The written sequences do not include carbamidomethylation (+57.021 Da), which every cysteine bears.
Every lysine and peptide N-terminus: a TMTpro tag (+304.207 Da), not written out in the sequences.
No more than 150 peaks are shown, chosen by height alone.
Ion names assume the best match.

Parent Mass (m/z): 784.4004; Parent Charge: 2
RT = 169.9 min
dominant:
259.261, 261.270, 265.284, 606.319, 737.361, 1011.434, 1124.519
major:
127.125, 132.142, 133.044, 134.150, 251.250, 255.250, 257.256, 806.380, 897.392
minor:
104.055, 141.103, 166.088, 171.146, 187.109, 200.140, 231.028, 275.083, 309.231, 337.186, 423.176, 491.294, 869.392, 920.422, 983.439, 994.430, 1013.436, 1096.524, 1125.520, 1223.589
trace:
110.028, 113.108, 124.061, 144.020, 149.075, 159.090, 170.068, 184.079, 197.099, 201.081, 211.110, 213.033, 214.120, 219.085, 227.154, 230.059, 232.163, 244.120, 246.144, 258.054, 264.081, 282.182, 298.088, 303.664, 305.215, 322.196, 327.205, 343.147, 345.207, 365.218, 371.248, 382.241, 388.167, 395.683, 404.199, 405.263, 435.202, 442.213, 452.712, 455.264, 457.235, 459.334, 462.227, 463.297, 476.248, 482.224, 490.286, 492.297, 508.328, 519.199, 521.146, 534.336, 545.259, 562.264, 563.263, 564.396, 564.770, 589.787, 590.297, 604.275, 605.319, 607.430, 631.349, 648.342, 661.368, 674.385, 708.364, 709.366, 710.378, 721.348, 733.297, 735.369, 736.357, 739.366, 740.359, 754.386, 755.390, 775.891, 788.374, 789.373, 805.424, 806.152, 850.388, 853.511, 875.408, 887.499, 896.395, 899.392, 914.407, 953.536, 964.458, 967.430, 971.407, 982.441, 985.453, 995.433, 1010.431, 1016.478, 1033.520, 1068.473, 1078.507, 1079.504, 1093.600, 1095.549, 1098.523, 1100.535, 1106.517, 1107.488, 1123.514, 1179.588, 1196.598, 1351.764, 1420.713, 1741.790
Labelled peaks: 104.055 [immonium M], 127.125 [reporter ion], 132.142 [reporter ion], 133.044 [immonium C(cam)], 134.150 [reporter ion], 159.090 [immonium W], 246.144 [y2], 305.215 [whole tag], 327.205 [y3-H2O], 388.167 [int. CNL], 463.297 [a1], 491.294 [b1], 492.297 [b1 isotope], 521.146 [int. DMCN], 606.319 [b2], 709.366 [a3], 737.361 [b3], 775.891 [prec-NH3++], 869.392 [a4], 897.392 [b4], 983.439 [a5], 1011.434 [b5], 1096.524 [a6], 1106.517 [b6-H2O], 1107.488 [b6-NH3], 1124.519 [b6], 1125.520 [b6 isotope], 1223.589 [b7]
Putative peptide: WDMCNLVVNL (confidence 99%)
Modified residues: only the fixed ones; Molecular formula: C63[13C]7H111N15[15N]2O19S2; Calculated mass: 1566.7859 Da; Mass error: +0.2 ppm; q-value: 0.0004; Precursor neutral mass: 1566.786 Da; Peptide ends: one end was not made by the enzyme; Residues the ladder does not order: N9-L10

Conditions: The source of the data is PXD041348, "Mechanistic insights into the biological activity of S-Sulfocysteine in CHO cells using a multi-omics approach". Organism of origin: Cricetulus griseus. Sample details: run type: fraction series; strain: CHO-K1 GS; material: cells; extract: tryptic peptides, high pH reversed-phase fraction; fraction: fraction 3. The protease here was trypsin. For these measurements the instrument was timsTOF Pro.